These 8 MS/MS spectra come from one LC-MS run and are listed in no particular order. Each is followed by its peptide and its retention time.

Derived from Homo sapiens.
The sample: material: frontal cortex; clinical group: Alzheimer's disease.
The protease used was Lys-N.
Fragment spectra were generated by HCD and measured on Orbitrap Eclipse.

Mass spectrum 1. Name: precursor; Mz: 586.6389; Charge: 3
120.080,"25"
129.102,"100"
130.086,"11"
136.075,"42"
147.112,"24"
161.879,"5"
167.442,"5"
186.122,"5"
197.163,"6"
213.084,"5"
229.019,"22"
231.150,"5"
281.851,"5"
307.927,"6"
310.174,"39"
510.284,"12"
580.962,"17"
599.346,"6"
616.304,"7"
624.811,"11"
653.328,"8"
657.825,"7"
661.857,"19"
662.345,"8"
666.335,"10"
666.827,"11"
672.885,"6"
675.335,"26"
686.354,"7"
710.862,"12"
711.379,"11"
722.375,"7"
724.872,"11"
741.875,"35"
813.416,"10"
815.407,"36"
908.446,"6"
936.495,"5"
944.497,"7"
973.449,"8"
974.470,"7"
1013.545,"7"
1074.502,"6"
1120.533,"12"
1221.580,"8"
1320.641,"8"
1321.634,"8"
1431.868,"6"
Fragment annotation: {"147.11": "y1", "310.17": "y2", "510.28": "y4", "722.38": "y6", "661.86": "y11^2", "741.88": "y12^2", "815.41": "y13^2", "624.81": "b10^2", "675.34": "b11^2", "724.87": "b12^2", "129.10": "y1-H2O", "130.09": "y1-NH3", "616.30": "b10-NH3^2", "666.34": "b11-H2O^2", "666.83": "b11-NH3^2", "580.96": "precursor-NH3^3", "120.08": "imm F", "136.08": "imm Y"}
Peptide candidates:
1. KFC(+57.02)PLRSFPDTVYK (99%)
RT: 59.3 min

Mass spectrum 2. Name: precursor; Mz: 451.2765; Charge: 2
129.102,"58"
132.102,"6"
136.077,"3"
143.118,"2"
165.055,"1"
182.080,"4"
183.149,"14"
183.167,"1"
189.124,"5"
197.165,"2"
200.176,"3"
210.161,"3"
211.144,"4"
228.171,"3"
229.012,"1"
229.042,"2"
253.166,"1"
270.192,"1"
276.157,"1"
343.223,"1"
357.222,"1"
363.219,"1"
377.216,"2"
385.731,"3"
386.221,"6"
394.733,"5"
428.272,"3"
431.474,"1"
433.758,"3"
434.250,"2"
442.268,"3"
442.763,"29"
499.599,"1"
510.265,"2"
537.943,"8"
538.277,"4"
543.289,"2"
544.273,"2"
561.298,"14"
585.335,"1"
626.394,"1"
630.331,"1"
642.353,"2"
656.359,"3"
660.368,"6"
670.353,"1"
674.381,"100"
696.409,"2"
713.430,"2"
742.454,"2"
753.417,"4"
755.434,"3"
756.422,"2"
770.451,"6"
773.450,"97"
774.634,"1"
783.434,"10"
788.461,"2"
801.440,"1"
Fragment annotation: {"132.10": "y1", "189.12": "y2", "276.16": "y3", "561.30": "y5", "674.38": "y6", "773.45": "y7", "228.17": "b2", "626.39": "b5", "713.43": "b6", "357.22": "b6^2", "770.45": "b7", "385.73": "b7^2", "543.29": "y5-H2O", "544.27": "y5-NH3", "755.43": "y7-H2O", "756.42": "y7-NH3", "210.16": "b2-H2O", "211.14": "b2-NH3", "696.41": "b6-NH3", "753.42": "b7-NH3", "377.22": "b7-NH3^2", "200.18": "a2", "742.45": "a7", "442.27": "precursor-H2O^2", "442.76": "precursor-NH3^2", "270.19": "int LR"}
Peptide candidates:
1. KVLRESGL (99%)
RT: 24.3 min

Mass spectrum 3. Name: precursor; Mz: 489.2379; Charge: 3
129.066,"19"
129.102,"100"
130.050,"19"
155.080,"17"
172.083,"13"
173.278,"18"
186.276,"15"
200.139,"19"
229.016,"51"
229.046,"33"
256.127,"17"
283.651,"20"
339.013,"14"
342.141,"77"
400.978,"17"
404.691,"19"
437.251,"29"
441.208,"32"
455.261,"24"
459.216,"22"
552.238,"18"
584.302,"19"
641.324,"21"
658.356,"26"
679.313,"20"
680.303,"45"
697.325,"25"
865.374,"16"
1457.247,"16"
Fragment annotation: {"342.14": "y3", "441.21": "y4", "697.33": "y6", "200.14": "b2", "455.26": "b5", "584.30": "b6", "641.32": "b7", "130.05": "y1-H2O", "552.24": "y5-NH3", "679.31": "y6-H2O", "680.30": "y6-NH3", "865.37": "y8-NH3", "437.25": "b5-H2O", "283.65": "b6-H2O^2", "155.08": "int PG", "256.13": "int PGT"}
Peptide candidates:
1. KAPGTEGQQQVHGE (99%)
RT: 18.1 min

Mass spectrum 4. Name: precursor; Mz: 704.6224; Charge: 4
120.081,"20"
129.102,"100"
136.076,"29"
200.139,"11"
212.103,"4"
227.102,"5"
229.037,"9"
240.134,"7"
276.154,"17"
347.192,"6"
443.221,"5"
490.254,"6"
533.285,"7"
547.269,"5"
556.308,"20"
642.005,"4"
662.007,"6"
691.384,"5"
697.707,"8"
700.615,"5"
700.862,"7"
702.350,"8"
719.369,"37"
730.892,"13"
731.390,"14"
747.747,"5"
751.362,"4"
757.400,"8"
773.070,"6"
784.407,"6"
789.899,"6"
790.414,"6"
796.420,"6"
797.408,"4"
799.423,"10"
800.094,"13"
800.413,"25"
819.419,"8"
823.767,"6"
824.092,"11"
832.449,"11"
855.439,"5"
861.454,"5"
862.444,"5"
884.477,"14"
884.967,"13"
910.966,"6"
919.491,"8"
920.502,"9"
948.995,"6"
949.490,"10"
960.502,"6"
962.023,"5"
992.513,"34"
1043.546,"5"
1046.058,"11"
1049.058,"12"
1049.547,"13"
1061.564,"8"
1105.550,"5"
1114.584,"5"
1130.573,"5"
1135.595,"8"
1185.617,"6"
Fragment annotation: {"276.15": "y2", "347.19": "y3", "547.27": "y5", "751.36": "y7", "730.89": "y13^2", "799.42": "y14^2", "533.29": "y14^3", "884.48": "y16^2", "949.00": "y17^2", "992.51": "y18^2", "662.01": "y18^3", "1049.06": "y19^2", "1130.57": "y20^2", "443.22": "b4", "556.31": "b5", "719.37": "b6", "832.45": "b7", "919.49": "b8", "1105.55": "b10", "861.45": "b15^2", "1061.56": "b19^2", "800.09": "b21^3", "823.77": "b22^3", "790.41": "y14-H2O^2", "240.13": "b2-NH3", "120.08": "b2-H2O^2", "702.35": "b6-NH3", "796.42": "b14-NH3^2", "200.14": "int AK", "136.08": "imm Y", "731.39": "y13^2+i", "920.50": "b8+i", "949.49": "y17^2+i"}
Peptide candidates:
1. KQADLYISEGLHPRIITEGFEAAKE (99%)
RT: 73.5 min

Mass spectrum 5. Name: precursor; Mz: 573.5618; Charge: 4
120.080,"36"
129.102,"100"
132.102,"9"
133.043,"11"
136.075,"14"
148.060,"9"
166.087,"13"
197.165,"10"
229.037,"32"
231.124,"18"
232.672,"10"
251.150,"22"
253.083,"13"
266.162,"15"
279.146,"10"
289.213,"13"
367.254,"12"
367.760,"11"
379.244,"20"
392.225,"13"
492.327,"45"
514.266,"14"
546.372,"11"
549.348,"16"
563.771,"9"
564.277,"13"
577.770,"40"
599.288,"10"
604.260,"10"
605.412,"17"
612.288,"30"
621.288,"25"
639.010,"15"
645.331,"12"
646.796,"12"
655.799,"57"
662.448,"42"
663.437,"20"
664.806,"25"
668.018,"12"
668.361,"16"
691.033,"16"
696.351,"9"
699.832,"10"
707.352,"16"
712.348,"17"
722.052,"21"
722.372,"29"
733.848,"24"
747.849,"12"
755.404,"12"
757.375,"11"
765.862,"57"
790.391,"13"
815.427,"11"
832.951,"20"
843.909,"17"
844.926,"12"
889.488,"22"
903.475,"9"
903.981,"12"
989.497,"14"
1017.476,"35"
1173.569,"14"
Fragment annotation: {"514.27": "y5", "755.40": "y8", "765.86": "y15^2", "843.91": "y17^2", "266.16": "b2", "379.24": "b3", "492.33": "b4", "605.41": "b5", "662.45": "b6", "832.95": "b16^2", "889.49": "b17^2", "639.01": "b18^3", "668.02": "b19^3", "133.04": "imm C(cam)"}
Peptide candidates:
1. KHLLIGVSSDRGLC(+57.02)GAIHSSIA (99%)
RT: 61.2 min

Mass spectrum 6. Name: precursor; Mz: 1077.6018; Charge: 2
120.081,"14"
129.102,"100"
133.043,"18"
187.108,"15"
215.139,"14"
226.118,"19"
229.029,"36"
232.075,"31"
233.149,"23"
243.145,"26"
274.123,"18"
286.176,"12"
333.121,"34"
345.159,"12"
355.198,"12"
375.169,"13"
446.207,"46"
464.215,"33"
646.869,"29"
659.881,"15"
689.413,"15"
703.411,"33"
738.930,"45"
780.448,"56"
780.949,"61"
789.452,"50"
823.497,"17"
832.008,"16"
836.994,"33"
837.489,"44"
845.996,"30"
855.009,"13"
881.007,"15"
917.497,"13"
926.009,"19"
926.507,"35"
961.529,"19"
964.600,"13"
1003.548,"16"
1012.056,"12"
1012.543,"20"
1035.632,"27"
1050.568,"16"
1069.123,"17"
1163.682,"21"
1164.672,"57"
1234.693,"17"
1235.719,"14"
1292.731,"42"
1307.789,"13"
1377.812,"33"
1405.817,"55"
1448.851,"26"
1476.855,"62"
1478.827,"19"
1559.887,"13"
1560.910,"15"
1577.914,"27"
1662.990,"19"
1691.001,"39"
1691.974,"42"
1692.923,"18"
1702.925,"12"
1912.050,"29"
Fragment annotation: {"233.15": "y2", "464.22": "y4", "1912.05": "y17", "243.15": "b2", "964.60": "b8", "1035.63": "b9", "1164.67": "b10", "1292.73": "b11", "646.87": "b11^2", "1405.82": "b12", "703.41": "b12^2", "1476.86": "b13", "738.93": "b13^2", "1577.91": "b14", "789.45": "b14^2", "846.00": "b15^2", "926.01": "b16^2", "961.53": "b17^2", "1012.06": "b18^2", "215.14": "y2-H2O", "286.18": "y3-H2O", "446.21": "y4-H2O", "226.12": "b2-NH3", "1559.89": "b14-H2O", "780.45": "b14-H2O^2", "836.99": "b15-H2O^2", "837.49": "b15-NH3^2", "917.50": "b16-NH3^2", "1003.55": "b18-NH3^2", "1377.81": "a12", "1448.85": "a13", "232.08": "int C(+57.02)A", "274.12": "int LC(+57.02)", "333.12": "int C(+57.02)AT", "345.16": "int LC(+57.02)A", "375.17": "int TLC(+57.02)", "133.04": "imm C(cam)", "780.95": "b14-H2O^2+i", "926.51": "b16^2+i"}
Peptide candidates:
1. KNPILERLAEQIATLC(+57.02)ATL (99%)
RT: 107.4 min

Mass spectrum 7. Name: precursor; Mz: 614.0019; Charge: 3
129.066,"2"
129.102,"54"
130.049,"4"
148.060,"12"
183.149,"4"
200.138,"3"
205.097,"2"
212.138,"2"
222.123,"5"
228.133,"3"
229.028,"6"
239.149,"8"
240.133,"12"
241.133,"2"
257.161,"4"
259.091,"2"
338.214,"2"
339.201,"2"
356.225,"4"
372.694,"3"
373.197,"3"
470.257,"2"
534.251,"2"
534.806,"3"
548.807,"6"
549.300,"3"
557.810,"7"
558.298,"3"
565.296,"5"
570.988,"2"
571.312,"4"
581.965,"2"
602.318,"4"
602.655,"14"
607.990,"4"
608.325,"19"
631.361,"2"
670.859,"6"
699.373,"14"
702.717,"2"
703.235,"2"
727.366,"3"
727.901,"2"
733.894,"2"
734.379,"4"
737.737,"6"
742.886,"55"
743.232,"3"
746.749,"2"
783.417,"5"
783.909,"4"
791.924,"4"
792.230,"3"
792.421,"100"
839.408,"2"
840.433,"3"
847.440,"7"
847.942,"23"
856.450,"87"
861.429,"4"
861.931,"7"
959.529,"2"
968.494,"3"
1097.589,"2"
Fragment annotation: {"148.06": "y1", "534.25": "y4", "372.69": "y6^2", "557.81": "y9^2", "670.86": "y11^2", "699.37": "y12^2", "742.89": "y13^2", "792.42": "y14^2", "856.45": "y15^2", "257.16": "b2", "356.23": "b3", "548.81": "b10^2", "130.05": "y1-H2O", "259.09": "y2-H2O", "727.37": "y6-NH3", "840.43": "y7-NH3", "1097.59": "y9-NH3", "549.30": "y9-NH3^2", "734.38": "y13-NH3^2", "783.42": "y14-H2O^2", "783.91": "y14-NH3^2", "847.44": "y15-H2O^2", "847.94": "y15-NH3^2", "239.15": "b2-H2O", "240.13": "b2-NH3", "338.21": "b3-H2O", "339.20": "b3-NH3", "607.99": "precursor-H2O^3", "608.33": "precursor-NH3^3", "200.14": "int QV-CO", "228.13": "int QV"}
Peptide candidates:
1. KQVSGPERTIPITREE (99%)
RT: 33.5 min

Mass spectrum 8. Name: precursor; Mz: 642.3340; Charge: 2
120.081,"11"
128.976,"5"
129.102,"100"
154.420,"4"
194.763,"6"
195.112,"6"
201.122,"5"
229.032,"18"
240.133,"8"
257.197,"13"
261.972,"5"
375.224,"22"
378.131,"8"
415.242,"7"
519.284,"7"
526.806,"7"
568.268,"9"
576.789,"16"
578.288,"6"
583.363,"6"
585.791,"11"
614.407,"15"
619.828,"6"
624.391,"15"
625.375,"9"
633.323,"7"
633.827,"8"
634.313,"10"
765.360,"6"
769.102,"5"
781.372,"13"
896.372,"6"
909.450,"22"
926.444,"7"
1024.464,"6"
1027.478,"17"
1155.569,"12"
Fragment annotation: {"375.22": "y3", "1027.48": "y8", "1155.57": "y9", "578.29": "y9^2", "257.20": "b2", "634.31": "b5", "909.45": "b7", "576.79": "b9^2", "568.27": "b9-NH3^2", "633.32": "precursor-H2O^2", "633.83": "precursor-NH3^2", "378.13": "int FDD", "120.08": "imm F"}
Peptide candidates:
1. KKFDDFQKDL (99%)
RT: 40.3 min